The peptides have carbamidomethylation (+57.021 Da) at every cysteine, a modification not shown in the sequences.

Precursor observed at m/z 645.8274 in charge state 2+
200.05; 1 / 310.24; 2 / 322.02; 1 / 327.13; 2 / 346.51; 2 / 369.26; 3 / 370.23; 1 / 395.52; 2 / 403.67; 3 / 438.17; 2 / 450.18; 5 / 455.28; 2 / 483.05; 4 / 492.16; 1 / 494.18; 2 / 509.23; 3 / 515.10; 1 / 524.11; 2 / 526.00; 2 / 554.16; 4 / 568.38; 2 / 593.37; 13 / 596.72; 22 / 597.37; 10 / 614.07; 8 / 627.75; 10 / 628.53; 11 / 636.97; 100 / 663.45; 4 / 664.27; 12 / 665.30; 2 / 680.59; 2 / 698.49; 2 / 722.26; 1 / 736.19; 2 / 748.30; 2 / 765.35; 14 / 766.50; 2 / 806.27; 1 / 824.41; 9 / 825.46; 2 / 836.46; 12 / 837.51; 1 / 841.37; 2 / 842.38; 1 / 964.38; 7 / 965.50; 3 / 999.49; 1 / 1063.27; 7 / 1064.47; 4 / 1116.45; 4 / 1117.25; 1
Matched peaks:
y3 +QM(+15.99)R 450.18
y4 +E(+14.02) 593.37
y5 +A 664.27
y6 +T 765.35
y7 +A 836.46
y8 +Q 964.38
y8^2 483.05
b3 +QVV 327.13
b4 +Q 455.28
b7 +ATA 698.49
b10 +E(+14.02)QM(+15.99) 1116.45
b4-NH3 438.17
b5-NH3 509.23
b8-NH3 824.41
precursor-H2O^2 636.97
y5 M+1 665.30
y6 M+1 766.50
b8-NH3 M+1 825.46
y7 M+1 837.51
y8 M+1 965.50
b10 M+1 1117.25
Leading candidate: QVVQATAE(+14.02)QM(+15.99)R
Probability correct: 90%
PTMs: methylation on E8 and oxidation on M10 | Elemental formula: C52H91N17O19S | Theoretical neutral mass: 1289.6398 Da | Precursor error: +0.4 ppm | Bond coverage: 7 of 10 | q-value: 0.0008 | Protein: Ubiquitin-associated protein 2 (UBAP2, Q5T6F2) | Protein positions: 30-40 | Protein's organism: Homo sapiens | Order not shown by the fragments: Q1-V3, Q9-M10

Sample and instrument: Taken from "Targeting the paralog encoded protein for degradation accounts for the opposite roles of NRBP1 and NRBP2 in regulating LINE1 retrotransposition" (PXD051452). The sample analysed here came from Homo sapiens. CHAPS lysis, anti-NRBP1/2 or IgG immunoprecipitation on Protein G Dynabeads, 4–12% Bis-Tris gel, in-gel trypsin digestion; nanoLC C18 on LTQ Orbitrap XL (TOP5) or Orbitrap Elite (TOP25), data-dependent acquisition. Enzyme used for proteolysis: trypsin. MS2 resolution: low (0.5 m/z tolerance).